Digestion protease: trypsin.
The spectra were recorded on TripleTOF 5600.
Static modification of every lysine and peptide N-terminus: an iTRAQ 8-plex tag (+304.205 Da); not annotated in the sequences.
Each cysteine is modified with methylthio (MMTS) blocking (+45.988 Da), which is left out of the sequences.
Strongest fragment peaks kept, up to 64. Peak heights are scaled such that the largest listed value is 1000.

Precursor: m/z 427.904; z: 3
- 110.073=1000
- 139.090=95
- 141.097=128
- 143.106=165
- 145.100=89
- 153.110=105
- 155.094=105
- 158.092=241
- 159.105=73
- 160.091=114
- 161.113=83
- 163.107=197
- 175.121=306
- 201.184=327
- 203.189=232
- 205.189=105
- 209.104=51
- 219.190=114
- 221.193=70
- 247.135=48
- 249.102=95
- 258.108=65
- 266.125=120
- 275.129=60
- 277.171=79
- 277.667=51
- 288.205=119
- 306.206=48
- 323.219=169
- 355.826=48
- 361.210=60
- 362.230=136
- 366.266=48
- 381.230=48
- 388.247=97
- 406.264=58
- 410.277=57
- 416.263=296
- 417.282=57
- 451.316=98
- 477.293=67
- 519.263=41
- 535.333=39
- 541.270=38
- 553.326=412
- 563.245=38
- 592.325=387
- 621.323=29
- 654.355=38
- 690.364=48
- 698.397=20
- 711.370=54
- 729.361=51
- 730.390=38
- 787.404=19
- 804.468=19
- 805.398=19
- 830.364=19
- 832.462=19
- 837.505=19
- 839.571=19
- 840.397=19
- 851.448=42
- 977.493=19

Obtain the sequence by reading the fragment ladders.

Charge 3+ and m/z 427.904 put the neutral mass of the precursor at 1280.690 Da.

y ladder, read from the C-terminal end, beginning with water plus a proton (19.018):
y1 175.121: +156.103 = R
y2 288.205: +113.084 = L/I
y3 416.263: +128.058 = Q
y4 553.326: +137.063 = H
y6 805.398: +252.072 = possibly D + H
Delta (MH+ - last y): 476.30 = possibly A + T, after taking off the terminal +304.21

Reading from the N-terminal end, the b series starts at a proton (1.007):
b1 406.264: +405.257 = T with the terminal +304.21
b2 477.293: +71.029 = A
b3 592.325: +115.032 = D

b 592.325 plus y 553.326 differs from the neutral mass plus two protons by 137.05 = H

This spectrum was matched to TADHHQLR, which has a computed mass of 1280.689 Da. Note that the steps do not separate L from I.

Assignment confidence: almost certain
Interpreted peaks: y1 = 175.121; y2 = 288.205; y3 = 416.263; y4 = 553.326; y6 = 805.398; b1 = 406.264; b2 = 477.293; b3 = 592.325; y1-NH3 = 158.092; y6-H2O = 787.404; b4-H2O = 711.370; b6-NH3 = 977.493; HQ internal = 266.125; HH internal = 275.129; Imm-H = 110.073